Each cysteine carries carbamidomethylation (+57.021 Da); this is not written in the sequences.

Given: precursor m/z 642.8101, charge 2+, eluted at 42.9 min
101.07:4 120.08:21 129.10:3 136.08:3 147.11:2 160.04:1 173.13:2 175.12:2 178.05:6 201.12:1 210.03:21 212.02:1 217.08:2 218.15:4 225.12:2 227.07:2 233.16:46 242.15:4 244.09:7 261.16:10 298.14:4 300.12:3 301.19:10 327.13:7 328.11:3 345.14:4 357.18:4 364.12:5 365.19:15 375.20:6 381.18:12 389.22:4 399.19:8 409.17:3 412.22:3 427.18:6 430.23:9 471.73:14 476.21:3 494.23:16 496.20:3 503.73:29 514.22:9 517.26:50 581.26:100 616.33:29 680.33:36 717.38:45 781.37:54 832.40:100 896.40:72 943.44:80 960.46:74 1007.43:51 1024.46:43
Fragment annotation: immonium Q 101.07, immonium F 120.08, y1-H2O 129.10, y1 147.11, y2-NH3 201.12, int DT 217.08, y2 218.15, a2 233.16, int LQ 242.15, int QD 244.09, b2 261.16, y3-CH4SO 301.19, int QDT-H2O 327.13, int QDT 345.14, int LQD 357.18, int SEM(ox) 364.12, y3 365.19, b3 389.22, y4-CH4SO 430.23, y4-H2O 476.21, y4 494.23, y9-H2O^2 503.73, y5-CH4SO 517.26, y5 581.26, y6-CH4SO 616.33, y6 680.33, y7-CH4SO 717.38, y7 781.37, y8-CH4SO 832.40, y8 896.40, y9-CH4SO 960.46, y9-NH3 1007.43, y9 1024.46
Candidate: FLQDTVSEM(ox)AK (very strong, 99%)
Modifications: oxidation on M9; Formula: C55H89N13O20S; Calculated mass: 1283.6068 Da; Precursor error: -0.9 ppm; Intensity explained: 82%; Bonds covered: 9 of 10; Source protein: Mitochondrial proton/calcium exchanger protein (CHLRE_15g639150v5, A0A2K3CWS2); Residues the ladder does not order: F1-L2

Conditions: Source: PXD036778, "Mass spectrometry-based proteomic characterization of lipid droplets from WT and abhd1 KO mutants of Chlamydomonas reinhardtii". Sample organism: Chlamydomonas reinhardtii. Lipid droplets were isolated from nitrogen-starved Chlamydomonas reinhardtii wild type and two abhd1 insertional knockout mutants. Label-free proteomics compares the LD protein composition between the mutants and wild type, with three replicates each. The sample: material: isolated lipid droplets; treatment: nitrogen starvation; genotype: wild type. Proteins were cut into peptides with trypsin. Instrument = Q Exactive HF.